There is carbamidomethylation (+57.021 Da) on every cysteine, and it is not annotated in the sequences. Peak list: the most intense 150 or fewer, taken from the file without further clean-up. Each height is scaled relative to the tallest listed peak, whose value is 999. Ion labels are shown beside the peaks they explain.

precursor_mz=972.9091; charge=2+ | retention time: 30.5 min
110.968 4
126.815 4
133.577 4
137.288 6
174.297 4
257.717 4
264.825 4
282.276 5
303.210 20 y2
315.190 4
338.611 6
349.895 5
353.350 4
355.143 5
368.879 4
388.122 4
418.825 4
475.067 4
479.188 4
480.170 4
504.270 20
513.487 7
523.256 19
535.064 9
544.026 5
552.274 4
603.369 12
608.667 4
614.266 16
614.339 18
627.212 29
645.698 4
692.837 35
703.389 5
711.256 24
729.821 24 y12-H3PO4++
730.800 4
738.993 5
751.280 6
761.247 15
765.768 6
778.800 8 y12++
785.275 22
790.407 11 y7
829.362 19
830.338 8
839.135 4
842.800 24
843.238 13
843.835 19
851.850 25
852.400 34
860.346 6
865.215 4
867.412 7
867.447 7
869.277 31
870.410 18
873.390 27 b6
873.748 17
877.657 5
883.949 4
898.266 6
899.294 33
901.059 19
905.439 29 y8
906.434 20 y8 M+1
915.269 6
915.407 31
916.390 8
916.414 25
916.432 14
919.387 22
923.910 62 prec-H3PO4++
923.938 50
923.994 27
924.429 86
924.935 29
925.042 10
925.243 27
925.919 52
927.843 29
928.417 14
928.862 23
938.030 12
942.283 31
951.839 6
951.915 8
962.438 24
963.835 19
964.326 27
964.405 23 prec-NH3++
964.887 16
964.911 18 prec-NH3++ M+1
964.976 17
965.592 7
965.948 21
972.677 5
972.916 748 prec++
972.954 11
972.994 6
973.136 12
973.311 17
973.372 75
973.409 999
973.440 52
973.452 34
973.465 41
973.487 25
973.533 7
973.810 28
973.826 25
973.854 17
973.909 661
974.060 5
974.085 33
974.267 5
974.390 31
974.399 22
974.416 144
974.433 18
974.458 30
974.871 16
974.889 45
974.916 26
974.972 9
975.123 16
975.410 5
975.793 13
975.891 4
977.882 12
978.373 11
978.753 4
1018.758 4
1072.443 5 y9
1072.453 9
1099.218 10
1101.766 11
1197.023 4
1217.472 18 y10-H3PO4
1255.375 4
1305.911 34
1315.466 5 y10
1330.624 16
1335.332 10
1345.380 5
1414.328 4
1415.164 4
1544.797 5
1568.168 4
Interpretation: LFQQIY(+79.97)S(+79.97)DGSDEVKR, 90%
Formula: C78H123N21O33P2 | Explained intensity: 21% | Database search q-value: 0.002 | Protein: Protein SGT1 homolog (SUGT1, Q9Y2Z0) | Observed mass: 1943.804 Da | Residues the ladder does not order: L1-Q3, Q4-I5, G9-V13, K14-R15

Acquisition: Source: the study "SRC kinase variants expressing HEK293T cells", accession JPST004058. Sample from Homo sapiens. The sample: strain: HEK293T; material: cell lysate; extract: TiO2 phosphopeptide enrichment. For digestion, trypsin was used.